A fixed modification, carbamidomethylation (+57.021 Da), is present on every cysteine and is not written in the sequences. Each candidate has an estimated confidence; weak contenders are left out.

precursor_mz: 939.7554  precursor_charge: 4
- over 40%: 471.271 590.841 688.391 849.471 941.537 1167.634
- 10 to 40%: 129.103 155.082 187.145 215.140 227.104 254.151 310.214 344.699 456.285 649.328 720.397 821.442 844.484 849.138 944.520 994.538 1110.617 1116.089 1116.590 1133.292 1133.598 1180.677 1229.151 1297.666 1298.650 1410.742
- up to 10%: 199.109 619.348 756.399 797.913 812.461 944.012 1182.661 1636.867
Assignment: ETKLTLVFEHVDQDLTTYLDKVPEPGVPTETIK, 60%; alternatively anything else, 40%
Observed mass: 3754.992 Da
Ions assigned:
688.391 y6
344.699 y6 2+
844.484 y8
941.537 y9
471.271 y9 2+
1167.634 y11
944.012 y17 2+
994.538 y18 2+
129.103 y1-H2O
254.151 internal PGV
456.285 internal LDKV
944.520 y17 2+ M+1

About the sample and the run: The sample under study is from Homo sapiens. The digest was prepared with trypsin. Fragmentation mode: HCD.